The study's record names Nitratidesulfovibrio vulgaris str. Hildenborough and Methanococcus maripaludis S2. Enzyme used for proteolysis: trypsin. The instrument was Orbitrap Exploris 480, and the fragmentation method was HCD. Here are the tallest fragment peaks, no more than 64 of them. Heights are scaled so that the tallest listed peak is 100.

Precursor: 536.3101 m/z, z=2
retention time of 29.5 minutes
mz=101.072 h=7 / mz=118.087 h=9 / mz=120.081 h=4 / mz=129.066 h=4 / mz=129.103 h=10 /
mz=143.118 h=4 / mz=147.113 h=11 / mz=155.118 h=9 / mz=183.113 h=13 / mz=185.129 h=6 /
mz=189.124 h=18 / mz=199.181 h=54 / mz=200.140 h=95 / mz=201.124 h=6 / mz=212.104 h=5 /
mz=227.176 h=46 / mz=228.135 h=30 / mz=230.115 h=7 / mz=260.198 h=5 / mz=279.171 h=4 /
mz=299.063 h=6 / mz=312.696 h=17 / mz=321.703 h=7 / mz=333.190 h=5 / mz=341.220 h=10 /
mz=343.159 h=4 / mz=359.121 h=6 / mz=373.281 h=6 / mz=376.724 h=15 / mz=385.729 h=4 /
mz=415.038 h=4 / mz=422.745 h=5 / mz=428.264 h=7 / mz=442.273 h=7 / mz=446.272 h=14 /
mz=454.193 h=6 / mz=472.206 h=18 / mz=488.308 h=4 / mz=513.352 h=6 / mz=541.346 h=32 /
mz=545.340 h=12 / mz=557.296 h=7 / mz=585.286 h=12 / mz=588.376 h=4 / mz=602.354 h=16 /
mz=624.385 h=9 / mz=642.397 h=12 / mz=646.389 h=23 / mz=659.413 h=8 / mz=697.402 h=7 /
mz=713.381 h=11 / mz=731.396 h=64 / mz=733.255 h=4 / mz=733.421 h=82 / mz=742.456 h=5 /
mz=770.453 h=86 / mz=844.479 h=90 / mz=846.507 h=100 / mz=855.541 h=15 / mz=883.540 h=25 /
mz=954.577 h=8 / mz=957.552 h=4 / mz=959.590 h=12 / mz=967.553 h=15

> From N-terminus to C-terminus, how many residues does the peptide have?
Length: 9 residues.

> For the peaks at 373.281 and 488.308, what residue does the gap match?
Here the gap is 115.027, a match for aspartate (D) with its residue mass of 115.027.

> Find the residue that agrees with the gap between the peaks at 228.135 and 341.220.
The separation is 113.085, consistent with leucine or isoleucine (L/I) at residue mass 113.084.

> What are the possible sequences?
  NLIENDLLK - high, 99%

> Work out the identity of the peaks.
147.113 is y1 +K | 260.198 is y2 +L | 373.281 is y3 +L | 488.308 is y4 +D | 602.354 is y5 +N | 731.396 is y6 +E | 844.479 is y7 +I | 422.745 is y7++ | 228.135 is b2 +NL | 341.220 is b3 +I | 129.103 is y1-H2O | 713.381 is y6-H2O | 200.140 is a2 | 343.159 is int(NDL) | 359.121 is int(END) | 472.206 is int(IEND)

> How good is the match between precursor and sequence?
Compared with the calculated m/z (536.3059), the error amounts to +7.9 ppm.

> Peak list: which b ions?
b2 and b3.

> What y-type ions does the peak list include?
y1, y2, y3, y4, y5, y6 and y7.

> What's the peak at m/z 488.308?
Ion y4 is the peak at m/z 488.308: the last 4 residues (DLLK), charge 1+.